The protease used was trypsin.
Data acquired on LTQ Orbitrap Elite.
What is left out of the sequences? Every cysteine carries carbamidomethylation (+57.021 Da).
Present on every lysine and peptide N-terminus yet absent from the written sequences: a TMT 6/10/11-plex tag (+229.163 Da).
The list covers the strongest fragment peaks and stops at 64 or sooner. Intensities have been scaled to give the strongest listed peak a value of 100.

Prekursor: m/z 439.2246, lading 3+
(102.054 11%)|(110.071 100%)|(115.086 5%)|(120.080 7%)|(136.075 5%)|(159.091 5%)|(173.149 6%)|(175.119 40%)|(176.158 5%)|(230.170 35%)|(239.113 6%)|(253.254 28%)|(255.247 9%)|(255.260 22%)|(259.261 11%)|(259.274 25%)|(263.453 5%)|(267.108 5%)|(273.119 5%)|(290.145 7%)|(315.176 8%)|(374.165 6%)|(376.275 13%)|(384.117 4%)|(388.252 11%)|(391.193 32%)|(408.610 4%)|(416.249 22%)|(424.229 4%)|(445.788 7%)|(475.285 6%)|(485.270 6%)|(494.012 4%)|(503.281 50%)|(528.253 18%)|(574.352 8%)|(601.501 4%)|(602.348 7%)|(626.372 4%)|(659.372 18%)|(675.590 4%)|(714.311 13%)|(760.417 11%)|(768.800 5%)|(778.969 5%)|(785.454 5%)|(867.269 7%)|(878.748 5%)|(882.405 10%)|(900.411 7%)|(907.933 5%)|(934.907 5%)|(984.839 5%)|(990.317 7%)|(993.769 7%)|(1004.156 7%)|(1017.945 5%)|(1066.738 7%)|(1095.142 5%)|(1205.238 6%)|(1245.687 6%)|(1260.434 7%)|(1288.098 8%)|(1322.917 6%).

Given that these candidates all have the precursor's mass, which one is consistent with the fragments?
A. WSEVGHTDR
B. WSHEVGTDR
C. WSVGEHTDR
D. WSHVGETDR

C = WSVGEHTDR.

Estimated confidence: 0.99
What each peak is: imm H = 110.071 | b2 = 503.281 | y1 = 175.119 | cleaved tag = 230.170 | y3 = 391.193 | b1 = 416.249 | b4 = 659.372 | y4 = 528.253 | y6 = 714.311 | imm E = 102.054 | a1 = 388.252 | y8-H2O = 882.405 | a3 = 574.352 | y2 = 290.145 | y8 = 900.411 | b3 = 602.348 | y3-NH3 = 374.165 | b2-H2O = 485.270 | a2 = 475.285 | internal HT = 239.113 | y2-NH3 = 273.119 | internal EH = 267.108 | imm W = 159.091